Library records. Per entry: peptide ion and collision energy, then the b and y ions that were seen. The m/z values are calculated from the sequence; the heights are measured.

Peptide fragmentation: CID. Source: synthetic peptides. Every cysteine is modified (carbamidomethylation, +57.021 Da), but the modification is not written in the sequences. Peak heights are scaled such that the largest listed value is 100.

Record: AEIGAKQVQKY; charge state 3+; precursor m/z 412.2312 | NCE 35
[155.592, 4] "y2++"
[182.081, 1] "y1+"
[201.087, 19] "b2+"
[314.171, 4] "b3+"
[397.232, 1] "y6++"
[432.751, 2] "y7++"
[438.235, 1] "y3+"
[461.261, 59] "y8++"
[517.803, 100] "y9++"
[537.303, 1] "y4+"
[582.325, 4] "y10++"

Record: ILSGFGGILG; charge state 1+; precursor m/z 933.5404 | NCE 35
[302.207, 2] "y3+"
[314.207, 2] "b3+"
[371.229, 2] "b4+"
[416.250, 8] "y5+"
[518.297, 8] "b5+"
[563.319, 8] "y6+"
[575.319, 8] "b6+"
[620.340, 18] "y7+"
[632.340, 33] "b7+"
[707.372, 56] "y8+"
[745.424, 100] "b8+"
[820.456, 10] "y9+"

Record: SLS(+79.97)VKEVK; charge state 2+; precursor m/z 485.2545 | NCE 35
[147.113, 6] "y1+"
[201.123, 16] "b2+"
[246.181, 100] "y2+"
[252.163, 2] "y4++"
[301.697, 1] "y5++"
[362.667, 1] "b6++"
[368.122, 4] "b3+"
[375.224, 9] "y3+"
[385.196, 41] "y6++"
[441.738, 5] "y7++"
[467.190, 10] "b4+"
[503.319, 11] "y4+"
[595.285, 4] "b5+"
[602.387, 22] "y5+"
[724.328, 57] "b6+"
[769.386, 24] "y6+"
[823.396, 7] "b7+"

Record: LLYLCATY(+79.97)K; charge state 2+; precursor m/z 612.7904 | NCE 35
[227.175, 16] "b2+"
[281.617, 1] "y4++"
[361.633, 5] "y5++"
[390.142, 12] "y2+"
[491.190, 3] "y3+"
[499.706, 4] "y7++"
[503.323, 16] "b4+"
[556.248, 41] "y8++"
[562.227, 35] "y4+"
[663.353, 1] "b5+"
[722.258, 2] "y5+"
[734.391, 4] "b6+"
[835.342, 33] "y6+"
[998.405, 100] "y7+"
[1078.468, 9] "b8+"
[1111.489, 8] "y8+"

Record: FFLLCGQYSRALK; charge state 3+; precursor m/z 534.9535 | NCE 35
[295.144, 12] "b2+"
[408.228, 3] "b3+"
[461.759, 2] "y8++"
[521.312, 1] "b4+"
[541.774, 2] "y9++"
[598.316, 22] "y10++"
[654.858, 100] "y11++"
[681.343, 1] "b5+"
[728.392, 11] "y12++"
[737.430, 12] "y6+"

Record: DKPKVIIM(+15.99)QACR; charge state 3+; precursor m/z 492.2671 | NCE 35
[203.597, 2] "y3++"
[244.129, 3] "b2+"
[335.150, 2] "y2+"
[341.182, 2] "b3+"
[397.686, 4] "y6++"
[406.187, 5] "y3+"
[454.228, 20] "y7++"
[471.278, 11] "b8++"
[534.245, 7] "y4+"
[535.307, 3] "b9++"
[568.345, 2] "b5+"
[616.336, 100] "y10++"
[681.281, 8] "y5+"
[794.365, 3] "y6+"
[1006.517, 1] "y8+"

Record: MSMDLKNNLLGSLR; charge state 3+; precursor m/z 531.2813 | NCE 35
[175.119, 2] "y1+"
[219.080, 6] "b2+"
[273.174, 3] "y5++"
[288.203, 2] "y2+"
[329.716, 2] "y6++"
[350.120, 1] "b3+"
[375.235, 7] "y3+"
[386.737, 6] "y7++"
[410.688, 4] "b7++"
[432.257, 100] "y4+"
[465.147, 11] "b4+"
[467.710, 7] "b8++"
[507.806, 15] "y9++"
[524.252, 9] "b9++"
[545.341, 52] "y5+"
[564.348, 7] "y10++"
[578.231, 14] "b5+"
[580.794, 26] "b10++"
[609.305, 4] "b11++"
[621.862, 12] "y11++"
[658.425, 6] "y6+"
[687.382, 32] "y12++"
[706.326, 1] "b6+"
[730.898, 51] "y13++"
[772.468, 5] "y7+"
[820.369, 9] "b7+"
[934.412, 4] "b8+"
[1047.496, 3] "b9+"

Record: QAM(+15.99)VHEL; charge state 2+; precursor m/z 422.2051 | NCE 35
[322.657, 43] "y5++"
[347.138, 14] "b3+"
[356.658, 57] "b6++"
[398.203, 100] "y3+"
[497.272, 43] "y4+"
[644.307, 57] "y5+"

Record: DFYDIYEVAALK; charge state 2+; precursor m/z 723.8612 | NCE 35
[260.197, 4] "y2+"
[263.103, 11] "b2+"
[331.234, 19] "y3+"
[402.271, 18] "y4+"
[426.166, 8] "b3+"
[501.340, 11] "y5+"
[541.193, 24] "b4+"
[592.814, 17] "y10++"
[630.382, 24] "y6+"
[654.277, 50] "b5+"
[666.348, 1] "y11++"
[793.445, 100] "y7+"
[817.340, 14] "b6+"
[906.529, 20] "y8+"
[946.383, 9] "b7+"
[1021.556, 41] "y9+"
[1045.451, 16] "b8+"
[1116.488, 29] "b9+"
[1184.620, 40] "y10+"
[1187.526, 10] "b10+"
[1300.610, 14] "b11+"

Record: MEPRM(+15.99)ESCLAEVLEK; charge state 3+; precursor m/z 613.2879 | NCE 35
[261.090, 13] "b2+"
[389.239, 1] "y3+"
[401.239, 2] "y7++"
[439.181, 2] "b7++"
[481.255, 3] "y8++"
[488.308, 4] "y4+"
[519.196, 7] "b8++"
[524.771, 1] "y9++"
[575.738, 12] "b9++"
[589.292, 1] "y10++"
[617.350, 2] "y5+"
[675.778, 2] "b11++"
[688.388, 17] "y6+"
[725.312, 3] "b12++"
[740.860, 1] "y12++"
[781.854, 1] "b13++"
[789.387, 100] "y13++"
[790.322, 58] "b6+"
[801.472, 8] "y7+"
[846.375, 3] "b14++"
[853.908, 10] "y14++"
[877.354, 1] "b7+"
[961.502, 4] "y8+"
[1037.385, 1] "b8+"

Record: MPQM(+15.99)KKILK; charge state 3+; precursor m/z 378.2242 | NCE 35
[357.159, 9] "b3+"
[437.238, 2] "b7++"
[452.786, 2] "y7++"
[493.780, 2] "b8++"
[501.376, 100] "y4+"

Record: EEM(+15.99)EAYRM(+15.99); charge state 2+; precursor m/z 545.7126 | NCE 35
[166.053, 24] "y1+"
[259.092, 17] "b2+"
[322.154, 23] "y2+"
[406.128, 54] "b3+"
[416.670, 6] "y6++"
[463.190, 15] "b7++"
[481.191, 2] "y7++"
[485.218, 23] "y3+"
[556.255, 9] "y4+"
[606.208, 2] "b5+"
[685.297, 7] "y5+"
[769.271, 1] "b6+"
[832.333, 2] "y6+"
[925.372, 100] "b7+"

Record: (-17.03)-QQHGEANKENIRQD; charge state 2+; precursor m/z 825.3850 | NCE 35
[377.157, 32] "b3+"
[418.204, 32] "y3+"
[434.178, 23] "b4+"
[451.738, 1] "y7++"
[531.289, 19] "y4+"
[563.221, 55] "b5+"
[608.799, 5] "y10++"
[634.258, 69] "b6+"
[637.310, 12] "y11++"
[645.331, 56] "y5+"
[694.837, 44] "b12++"
[705.840, 100] "y12++"
[748.301, 37] "b7+"
[758.866, 69] "b13++"
[774.374, 79] "y6+"
[876.396, 24] "b8+"
[902.469, 46] "y7+"
[1005.438, 8] "b9+"
[1016.512, 36] "y8+"
[1087.549, 66] "y9+"
[1119.481, 11] "b10+"
[1216.592, 9] "y10+"
[1232.565, 25] "b11+"
[1273.613, 34] "y11+"